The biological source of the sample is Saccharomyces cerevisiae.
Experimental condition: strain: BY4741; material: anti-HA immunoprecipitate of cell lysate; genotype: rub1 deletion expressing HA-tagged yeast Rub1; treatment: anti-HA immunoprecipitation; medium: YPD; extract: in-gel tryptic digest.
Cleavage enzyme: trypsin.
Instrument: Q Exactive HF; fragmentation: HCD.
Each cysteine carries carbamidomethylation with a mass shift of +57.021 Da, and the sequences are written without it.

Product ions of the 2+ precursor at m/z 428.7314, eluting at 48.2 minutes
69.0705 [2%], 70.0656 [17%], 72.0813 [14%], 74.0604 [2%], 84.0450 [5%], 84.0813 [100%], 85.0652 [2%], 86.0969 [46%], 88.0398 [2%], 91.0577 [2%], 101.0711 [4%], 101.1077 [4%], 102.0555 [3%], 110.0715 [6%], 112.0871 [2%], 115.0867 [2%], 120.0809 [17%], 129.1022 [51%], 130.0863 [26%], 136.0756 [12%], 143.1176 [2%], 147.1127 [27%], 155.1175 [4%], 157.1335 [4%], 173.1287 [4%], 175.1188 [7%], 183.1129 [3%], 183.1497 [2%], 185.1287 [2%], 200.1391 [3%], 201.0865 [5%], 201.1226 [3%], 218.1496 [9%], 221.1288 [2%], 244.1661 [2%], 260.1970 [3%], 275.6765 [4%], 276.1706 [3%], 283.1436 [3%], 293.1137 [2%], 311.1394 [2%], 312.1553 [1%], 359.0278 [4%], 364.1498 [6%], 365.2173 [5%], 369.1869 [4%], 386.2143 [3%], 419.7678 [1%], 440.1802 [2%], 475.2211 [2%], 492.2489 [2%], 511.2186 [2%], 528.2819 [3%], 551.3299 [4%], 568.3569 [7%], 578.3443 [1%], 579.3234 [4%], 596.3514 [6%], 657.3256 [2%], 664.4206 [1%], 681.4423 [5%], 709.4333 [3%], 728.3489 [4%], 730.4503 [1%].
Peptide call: KAEYFAK
Certainty: 0.99
PTMs: none | Elemental formula: C41H61N9O11 | Precursor mass error: -0.9 ppm | Source protein: Large ribosomal subunit protein uL10 (RPP0, P05317) | Residues the ladder does not order: K1-A2
Matched peaks:
147.1127  y1
218.1496  y2
365.2173  y3
528.2819  y4
657.3256  y5
200.1391  b2
492.2489  b4
129.1022  y1-H2O
130.0863  y1-NH3
201.1226  y2-NH3
183.1129  b2-NH3
312.1553  b3-NH3
475.2211  b4-NH3
101.1077  a1
364.1498  internal AEY
440.1802  internal EYF
511.2186  internal AEYF
84.0450  E-H2O immonium
84.0813  K-NH3 immonium
102.0555  E immonium
120.0809  F immonium
136.0756  Y immonium